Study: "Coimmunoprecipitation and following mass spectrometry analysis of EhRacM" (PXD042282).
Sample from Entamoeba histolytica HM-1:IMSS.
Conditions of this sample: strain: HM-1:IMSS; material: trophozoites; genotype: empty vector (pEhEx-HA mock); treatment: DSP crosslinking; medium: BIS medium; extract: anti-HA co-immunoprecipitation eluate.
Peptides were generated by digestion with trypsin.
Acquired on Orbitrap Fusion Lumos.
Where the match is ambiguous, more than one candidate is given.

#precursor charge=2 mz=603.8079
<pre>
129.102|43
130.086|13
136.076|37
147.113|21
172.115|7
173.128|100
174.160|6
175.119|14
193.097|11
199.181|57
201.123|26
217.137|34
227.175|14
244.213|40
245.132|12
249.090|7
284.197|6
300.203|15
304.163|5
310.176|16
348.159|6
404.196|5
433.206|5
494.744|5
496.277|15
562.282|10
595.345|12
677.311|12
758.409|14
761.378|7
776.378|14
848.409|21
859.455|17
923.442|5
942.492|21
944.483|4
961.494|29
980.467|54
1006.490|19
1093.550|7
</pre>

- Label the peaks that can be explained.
  173.128 is a2+, 129.102 is y1-H2O+, 136.076 is immonium Y, 201.123 is b2+, 942.492 is y8-CH4SO+, 147.113 is y1+, 1006.490 is y8+, 859.455 is y7+, 310.176 is y2+, 496.277 is y4+, 758.409 is y6+, 130.086 is y1-NH3+, 595.345 is y5+, 348.159 is b3+, 494.744 is y8-H2O++

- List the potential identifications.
  SIM[Oxidation]TYVSVYK
Probability correct: 0.99
Likely co-fragmented peptide: MILSNTLEER (2+), giving 175.119 is y1+, 245.132 is b2+, 304.163 is y2+, 433.206 is y3+, 761.378 is y6+, 848.409 is y7+, 961.494 is y8+